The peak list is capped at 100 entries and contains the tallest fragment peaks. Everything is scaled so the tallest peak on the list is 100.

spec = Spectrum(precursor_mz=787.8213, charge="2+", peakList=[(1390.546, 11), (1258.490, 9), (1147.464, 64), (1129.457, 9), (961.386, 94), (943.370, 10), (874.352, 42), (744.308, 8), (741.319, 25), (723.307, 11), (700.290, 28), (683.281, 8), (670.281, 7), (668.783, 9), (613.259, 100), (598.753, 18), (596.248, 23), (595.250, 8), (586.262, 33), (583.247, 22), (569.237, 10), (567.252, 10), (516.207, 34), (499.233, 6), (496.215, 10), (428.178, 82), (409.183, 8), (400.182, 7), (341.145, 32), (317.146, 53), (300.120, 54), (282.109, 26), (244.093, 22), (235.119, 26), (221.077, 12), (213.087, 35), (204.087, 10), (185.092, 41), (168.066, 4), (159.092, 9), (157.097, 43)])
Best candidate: SPDQWSSSSPHSASD (0.99)
Formula: C64H91N19O28
Precursor error: -0.0 ppm
Bond coverage: 11 of 14
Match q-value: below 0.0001
Taxon: Mus musculus
Peak labels:
613.259 y6
961.386 y10
428.178 b4
1147.464 y11
300.120 b3
157.097 a2
874.352 y9
185.092 b2
213.087 int(PD)
516.207 y5
341.145 int(PDQ)
700.290 y7
282.109 b3-18
235.119 int(PH)
596.248 b5-18
244.093 int(DQ)
598.753 b11^2
221.077 y2
1390.546 y13
943.370 y10-18
1129.457 y11-18
668.783 b13-18^2
159.092 Imm-W
1258.490 y12-17
744.308 y14^2
595.250 y6-18
409.183 int(SSPH)
683.281 b6-18
400.182 a4

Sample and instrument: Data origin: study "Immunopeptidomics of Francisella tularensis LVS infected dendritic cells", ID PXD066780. No digest: the peptides were measured without adding a protease. The mass spectrometer was Q Exactive.